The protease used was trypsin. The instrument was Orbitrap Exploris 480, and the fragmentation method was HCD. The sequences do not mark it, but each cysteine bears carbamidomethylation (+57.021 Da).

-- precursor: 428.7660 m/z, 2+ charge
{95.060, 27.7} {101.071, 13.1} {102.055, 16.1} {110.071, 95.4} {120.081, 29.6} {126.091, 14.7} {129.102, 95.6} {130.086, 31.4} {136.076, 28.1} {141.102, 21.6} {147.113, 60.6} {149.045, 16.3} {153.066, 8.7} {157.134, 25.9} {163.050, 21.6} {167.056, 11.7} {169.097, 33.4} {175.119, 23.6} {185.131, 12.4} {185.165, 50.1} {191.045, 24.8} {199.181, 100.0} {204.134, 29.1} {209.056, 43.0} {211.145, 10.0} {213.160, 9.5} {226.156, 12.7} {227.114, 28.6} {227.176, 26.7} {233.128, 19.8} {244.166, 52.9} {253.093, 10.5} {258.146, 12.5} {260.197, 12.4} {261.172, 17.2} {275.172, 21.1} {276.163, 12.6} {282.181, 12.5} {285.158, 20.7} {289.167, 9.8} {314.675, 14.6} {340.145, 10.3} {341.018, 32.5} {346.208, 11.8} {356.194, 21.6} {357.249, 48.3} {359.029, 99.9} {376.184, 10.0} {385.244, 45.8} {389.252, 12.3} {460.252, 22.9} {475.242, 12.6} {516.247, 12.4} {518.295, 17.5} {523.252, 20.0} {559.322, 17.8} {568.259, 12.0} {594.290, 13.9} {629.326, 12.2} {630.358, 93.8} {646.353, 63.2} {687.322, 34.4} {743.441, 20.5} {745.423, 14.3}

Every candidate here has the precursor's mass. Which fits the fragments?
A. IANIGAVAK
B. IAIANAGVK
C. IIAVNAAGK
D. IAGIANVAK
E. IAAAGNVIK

IIAVNAAGK, listed as C. Counting the matched b and y ions gives 3 for A, 4 for B, 9 for C, 3 for D and 4 for E.

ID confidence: almost certain, 99%
Identified fragments: 147.11 = y1, 204.13 = y2, 275.17 = y3, 346.21 = y4, 460.25 = y5, 559.32 = y6, 630.36 = y7, 743.44 = y8, 227.18 = b2, 129.10 = y1-H2O, 130.09 = y1-NH3, 258.15 = y3-NH3, 199.18 = a2, 285.16 = AVN internal, 356.19 = AVNA internal